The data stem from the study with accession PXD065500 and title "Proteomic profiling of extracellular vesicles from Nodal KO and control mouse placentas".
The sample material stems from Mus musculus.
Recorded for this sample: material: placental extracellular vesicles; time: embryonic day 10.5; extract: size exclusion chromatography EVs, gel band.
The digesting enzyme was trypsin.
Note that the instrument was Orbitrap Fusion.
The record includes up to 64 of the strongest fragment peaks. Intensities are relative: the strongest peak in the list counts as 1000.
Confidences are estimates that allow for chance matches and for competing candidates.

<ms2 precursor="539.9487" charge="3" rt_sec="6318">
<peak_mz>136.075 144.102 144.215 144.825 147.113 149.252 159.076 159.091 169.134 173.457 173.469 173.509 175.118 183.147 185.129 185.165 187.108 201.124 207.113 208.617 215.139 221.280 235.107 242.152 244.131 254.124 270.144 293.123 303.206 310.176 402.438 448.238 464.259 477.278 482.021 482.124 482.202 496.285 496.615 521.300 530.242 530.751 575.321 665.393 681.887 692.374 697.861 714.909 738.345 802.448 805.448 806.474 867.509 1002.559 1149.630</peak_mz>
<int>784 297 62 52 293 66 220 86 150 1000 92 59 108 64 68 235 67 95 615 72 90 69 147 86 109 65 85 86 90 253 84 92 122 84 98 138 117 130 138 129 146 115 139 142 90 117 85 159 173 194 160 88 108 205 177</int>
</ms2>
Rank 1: YASFFSLHLLEYK - 99%
Modified residues: none
Elemental formula: C80H112N16O20
Precursor error: +0.2 ppm
Matched intensity: 35%
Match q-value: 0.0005
Measured neutral mass: 1616.824 Da
Order not shown by the fragments: Y1-A2, S3-F4, S6-L7, L9-E11
Matched peaks: 147.113 = y1, 310.176 = y2, 665.393 = y5, 802.448 = y6, 1002.559 = y8, 1149.630 = y9, 575.321 = y9²⁺, 692.374 = y11²⁺, 235.107 = b2, 207.113 = a2, 136.075 = immonium Y